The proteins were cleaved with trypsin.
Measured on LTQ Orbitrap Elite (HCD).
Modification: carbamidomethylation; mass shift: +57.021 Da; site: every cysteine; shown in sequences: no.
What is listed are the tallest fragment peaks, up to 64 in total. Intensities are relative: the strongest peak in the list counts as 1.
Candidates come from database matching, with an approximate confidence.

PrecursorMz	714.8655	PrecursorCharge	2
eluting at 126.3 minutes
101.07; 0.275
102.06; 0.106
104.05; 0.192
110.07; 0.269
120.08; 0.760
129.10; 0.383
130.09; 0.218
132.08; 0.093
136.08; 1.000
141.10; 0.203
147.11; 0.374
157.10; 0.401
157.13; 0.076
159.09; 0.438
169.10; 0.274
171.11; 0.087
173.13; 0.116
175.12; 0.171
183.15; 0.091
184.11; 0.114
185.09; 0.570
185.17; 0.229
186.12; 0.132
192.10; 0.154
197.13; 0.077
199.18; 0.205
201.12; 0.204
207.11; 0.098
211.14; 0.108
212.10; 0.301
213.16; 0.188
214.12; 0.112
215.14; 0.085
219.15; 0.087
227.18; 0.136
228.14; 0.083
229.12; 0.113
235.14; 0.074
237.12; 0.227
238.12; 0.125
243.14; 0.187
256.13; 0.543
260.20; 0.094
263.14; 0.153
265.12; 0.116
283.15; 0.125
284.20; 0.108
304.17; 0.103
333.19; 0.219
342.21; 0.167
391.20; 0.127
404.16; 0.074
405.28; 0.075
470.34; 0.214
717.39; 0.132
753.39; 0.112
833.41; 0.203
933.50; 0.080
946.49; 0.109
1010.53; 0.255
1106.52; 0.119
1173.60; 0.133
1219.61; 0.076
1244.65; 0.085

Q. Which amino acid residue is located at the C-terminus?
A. The residue is lysine (K).

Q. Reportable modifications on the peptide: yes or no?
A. No, none.

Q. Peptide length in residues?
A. It has 13 residues.

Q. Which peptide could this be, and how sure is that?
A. SPAYGSIFSSVWK
How sure: 99%

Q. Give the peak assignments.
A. 120.08 imm(F), 129.10 y(1)-H2O+, 130.09 y(1)-NH3+, 136.08 imm(Y), 141.10 PA-CO internal, 147.11 y(1)+, 157.10 a(2)+, 159.09 imm(W), 169.10 PA internal, 173.13 SI-CO internal, 185.09 b(2)+, 201.12 SI internal, 228.14 a(3)+, 238.12 b(3)-H2O+, 256.13 b(3)+, 333.19 y(2)+, 753.39 y(6)+, 1010.53 y(9)+, 1173.60 y(10)+, 1244.65 y(11)+

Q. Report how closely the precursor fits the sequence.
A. m/z (calc) = 714.8615; error = +5.5 ppm.

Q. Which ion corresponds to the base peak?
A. m/z 136.08 = imm(Y); the immonium ion of tyrosine.

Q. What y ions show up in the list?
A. y1, y2, y6, y9, y10 and y11.

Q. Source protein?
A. Ubiquitin-binding TORC1 subunit (KOG1, Q5A2C3), residues 820 to 832.